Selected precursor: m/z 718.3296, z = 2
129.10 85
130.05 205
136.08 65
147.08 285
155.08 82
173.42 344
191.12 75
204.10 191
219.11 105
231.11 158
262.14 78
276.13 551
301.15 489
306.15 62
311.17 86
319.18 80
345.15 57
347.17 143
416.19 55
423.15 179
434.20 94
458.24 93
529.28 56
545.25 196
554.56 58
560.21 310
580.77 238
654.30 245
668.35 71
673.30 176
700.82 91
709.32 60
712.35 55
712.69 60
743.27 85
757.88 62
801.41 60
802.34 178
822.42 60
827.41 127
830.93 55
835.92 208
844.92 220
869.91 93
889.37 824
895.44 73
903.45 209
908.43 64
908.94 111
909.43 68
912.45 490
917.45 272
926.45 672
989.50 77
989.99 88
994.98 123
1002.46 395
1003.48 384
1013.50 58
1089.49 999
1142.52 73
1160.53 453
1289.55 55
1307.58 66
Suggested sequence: GAFASLSELHC(cm)DK
Conf.: 0.99
Could also be: none
Molecular formula: C61H94N16O22S
Precursor mass error: -0.2 ppm
Intensity explained: 48%
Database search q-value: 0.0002
Source protein: Hemoglobin fetal subunit beta (P02081)
Residues: 82-94
Protein's organism: Bos taurus
Observed mass: 1434.645 Da
Fragment matches:
129.10 85 y1-H2O
130.05 205 unassigned
136.08 65 unassigned
147.08 285 unassigned
155.08 82 unassigned
173.42 344 unassigned
191.12 75 internal AF-CO
204.10 191 unassigned
219.11 105 internal AF
231.11 158 unassigned
262.14 78 y2
276.13 551 b3
301.15 489 unassigned
306.15 62 internal FAS
311.17 86 unassigned
319.18 80 unassigned
345.15 57 unassigned
347.17 143 b4
416.19 55 b5-H2O
423.15 179 y3
434.20 94 b5
458.24 93 unassigned
529.28 56 b6-H2O
545.25 196 y9++
554.56 58 unassigned
560.21 310 y4
580.77 238 y10++
654.30 245 y11++
668.35 71 unassigned
673.30 176 y5
700.82 91 unassigned
709.32 60 prec-H2O++
712.35 55 unassigned
712.69 60 unassigned
743.27 85 unassigned
757.88 62 unassigned
801.41 60 unassigned
802.34 178 y6
822.42 60 unassigned
827.41 127 unassigned
830.93 55 unassigned
835.92 208 unassigned
844.92 220 unassigned
869.91 93 unassigned
889.37 824 y7
895.44 73 unassigned
903.45 209 unassigned
908.43 64 unassigned
908.94 111 unassigned
909.43 68 unassigned
912.45 490 unassigned
917.45 272 unassigned
926.45 672 unassigned
989.50 77 unassigned
989.99 88 unassigned
994.98 123 unassigned
1002.46 395 y8
1003.48 384 unassigned
1013.50 58 b10
1089.49 999 y9
1142.52 73 y10-H2O
1160.53 453 y10
1289.55 55 b12
1307.58 66 unassigned

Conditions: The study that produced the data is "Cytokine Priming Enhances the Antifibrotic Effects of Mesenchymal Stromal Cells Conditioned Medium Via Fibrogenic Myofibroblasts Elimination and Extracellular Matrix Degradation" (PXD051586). The sample originates from Homo sapiens. Sample conditions: strain: adipose-derived mesenchymal stromal cells; material: conditioned medium; treatment: none (resting); extract: proteins retained on 3 kDa filter. Cleavage enzyme: trypsin. The peptides were measured on Orbitrap Fusion.